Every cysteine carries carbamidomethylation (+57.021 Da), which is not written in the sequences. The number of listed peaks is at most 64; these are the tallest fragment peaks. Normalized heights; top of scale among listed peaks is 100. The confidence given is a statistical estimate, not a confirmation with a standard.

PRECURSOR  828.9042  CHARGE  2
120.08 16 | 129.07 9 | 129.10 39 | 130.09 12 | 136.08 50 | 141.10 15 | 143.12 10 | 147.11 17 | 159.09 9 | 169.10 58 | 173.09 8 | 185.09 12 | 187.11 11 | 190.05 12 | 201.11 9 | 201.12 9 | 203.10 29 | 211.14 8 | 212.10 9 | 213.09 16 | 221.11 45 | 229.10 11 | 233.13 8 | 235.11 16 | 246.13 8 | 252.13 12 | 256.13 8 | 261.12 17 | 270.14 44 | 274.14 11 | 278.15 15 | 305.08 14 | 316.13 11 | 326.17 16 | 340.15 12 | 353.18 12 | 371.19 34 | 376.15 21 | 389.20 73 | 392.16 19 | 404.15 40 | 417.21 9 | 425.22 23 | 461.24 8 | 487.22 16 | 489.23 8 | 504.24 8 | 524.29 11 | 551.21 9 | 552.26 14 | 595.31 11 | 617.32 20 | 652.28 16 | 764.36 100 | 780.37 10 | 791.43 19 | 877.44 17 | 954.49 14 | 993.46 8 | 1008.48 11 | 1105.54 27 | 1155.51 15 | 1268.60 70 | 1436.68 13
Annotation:
* 221.11 = y(2) +TT
* 389.20 = y(4) +PA
* 552.26 = y(5) +Y
* 780.37 = y(7) +PM
* 211.14 = b(2) +LP
* 326.17 = b(3) +D
* 489.23 = b(4) +Y
* 617.32 = b(5) +K
* 877.44 = b(7) +PY
* 1105.54 = b(9) +PM
* 1268.60 = b(10) +Y
* 1436.68 = b(12) +PA
* 203.10 = y(2)-18
* 274.14 = y(3)-18
* 371.19 = y(4)-18
* 461.24 = a(4)
* 252.13 = int PAT-18
* 270.14 = int PAT
* 376.15 = int PDY
* 392.16 = int YPM
* 504.24 = int PDYK
* 652.28 = int PYPMY
* 764.36 = int PDYKPY
* 136.08 = imm(Y)
Best candidate: LPDYKPYPMYPATT, probability 0.99
Modified residues: none | Elemental formula: C79H113N15O22S | Error: +2.0 ppm | Cleavages seen: 8 of 13 | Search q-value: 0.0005 | Protein: Cyclin-dependent kinase 5 (CDK5, Q00535) | Position in protein: 233-246 | Specificity: one end was not made by the enzyme | Order taken from the database: L1-P2, P6-Y7, P8-M9, P11-A12

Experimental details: The sample was sourced from Homo sapiens. Recorded for this sample: material: brain; extract: sarkosyl-insoluble fraction; clinical group: Parkinson's disease; method: label-free LC-MS/MS, Q Exactive Plus. The digest was prepared with trypsin. Fragmented using HCD.